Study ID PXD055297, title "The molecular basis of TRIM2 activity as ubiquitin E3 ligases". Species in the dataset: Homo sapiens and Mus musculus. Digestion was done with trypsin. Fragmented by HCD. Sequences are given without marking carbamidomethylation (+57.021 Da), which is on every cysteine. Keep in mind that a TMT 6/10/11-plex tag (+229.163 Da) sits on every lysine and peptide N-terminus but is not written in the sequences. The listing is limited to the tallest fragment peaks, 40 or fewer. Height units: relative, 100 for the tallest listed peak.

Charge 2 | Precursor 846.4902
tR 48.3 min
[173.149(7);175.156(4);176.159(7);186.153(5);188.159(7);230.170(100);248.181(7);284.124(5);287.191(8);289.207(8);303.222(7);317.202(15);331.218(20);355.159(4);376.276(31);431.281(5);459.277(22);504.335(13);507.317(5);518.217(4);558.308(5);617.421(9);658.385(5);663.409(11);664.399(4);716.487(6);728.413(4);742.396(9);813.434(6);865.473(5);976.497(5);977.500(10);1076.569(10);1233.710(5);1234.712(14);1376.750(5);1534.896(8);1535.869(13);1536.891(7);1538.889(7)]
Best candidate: TQPGEAYVIQK (prob. 0.99)
Matched intensity: 57% | Bond coverage: 8 of 10 | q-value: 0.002 | Protein match: Microtubule-associated protein 1B (Map1b, P14873) | Location: 867-877 | Neutral mass: 1690.966 Da | Termini: one end was not made by the enzyme | Residues the ladder does not order: P3-E5
Matched peaks: cleaved tag at 230.170 | y1+ at 376.276 | b2+ at 459.277 | b1+ at 331.218 | y2+ at 504.335 | y3+ at 617.421 | b5+ at 742.396 | a1+ at 303.222 | b6+ at 813.434 | y4+ at 716.487 | b7+ at 976.497 | a2+ at 431.281 | y9+ at 1233.710 | int PGE at 284.124 | int PGEA at 355.159